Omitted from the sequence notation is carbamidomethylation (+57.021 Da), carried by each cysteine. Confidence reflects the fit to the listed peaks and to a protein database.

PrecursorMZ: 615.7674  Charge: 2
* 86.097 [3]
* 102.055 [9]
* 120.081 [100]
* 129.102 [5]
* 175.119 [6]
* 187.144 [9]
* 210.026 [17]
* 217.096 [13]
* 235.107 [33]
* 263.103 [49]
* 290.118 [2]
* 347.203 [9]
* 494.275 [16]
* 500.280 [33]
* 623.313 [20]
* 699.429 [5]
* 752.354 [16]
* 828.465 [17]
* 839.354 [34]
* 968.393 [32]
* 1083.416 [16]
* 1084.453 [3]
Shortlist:
  FDESEEFATR - 99%
Elemental formula: C53H75N13O21
Mass error: +0.2 ppm
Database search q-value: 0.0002
Protein match: Arginine--tRNA ligase (argS, Q88CU1)
Marked peaks: immonium F (120.081), b2 (263.103), a2 (235.107), y5 (623.313), y4 (494.275), y6 (752.354), immonium E (102.055), y3 (347.203), y1 (175.119)

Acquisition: The analysed material came from Pseudomonas putida KT2440. Enzyme: trypsin. Run on LTQ Orbitrap XL.